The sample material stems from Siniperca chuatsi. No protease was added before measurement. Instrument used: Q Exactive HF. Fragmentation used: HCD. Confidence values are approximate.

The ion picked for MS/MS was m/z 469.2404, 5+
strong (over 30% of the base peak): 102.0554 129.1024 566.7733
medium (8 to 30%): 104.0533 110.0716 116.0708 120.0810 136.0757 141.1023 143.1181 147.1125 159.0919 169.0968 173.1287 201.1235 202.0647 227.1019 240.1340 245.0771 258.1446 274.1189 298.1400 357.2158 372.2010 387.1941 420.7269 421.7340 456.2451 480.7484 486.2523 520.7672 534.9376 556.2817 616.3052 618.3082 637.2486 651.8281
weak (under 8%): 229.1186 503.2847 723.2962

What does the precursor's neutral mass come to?
With 1.00728 as the proton mass, (m/z − 1.00728) × 5 = 2341.166 Da.

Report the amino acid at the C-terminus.
D (aspartate).

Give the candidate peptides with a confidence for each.
KEVKEEPAEAVGDWRKNIED, 0.99

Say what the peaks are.
immonium E = 102.0554, internal PA-CO = 141.1023, immonium W = 159.0919, internal PA = 169.0968, internal EV-CO = 201.1235, internal EP = 227.1019, internal EV = 229.1186, b(2)-H2O = 240.1340, y(2)-H2O = 245.0771, b(2) = 258.1446, internal EPA = 298.1400, b(3) = 357.2158, b(6)++ = 372.2010, b(7)++ = 420.7269, b(8)++ = 456.2451, y(7)++ = 480.7484, internal EVKE = 486.2523, b(9)++ = 520.7672, b(10)++ = 556.2817, y(9)++ = 566.7733, y(10)++ = 616.3052, y(5) = 618.3082, y(11)++ = 651.8281

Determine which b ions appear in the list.
b2, b3, b6, b7, b8, b9 and b10.

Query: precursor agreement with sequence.
m/z (calc) = 469.2383; error = +4.5 ppm.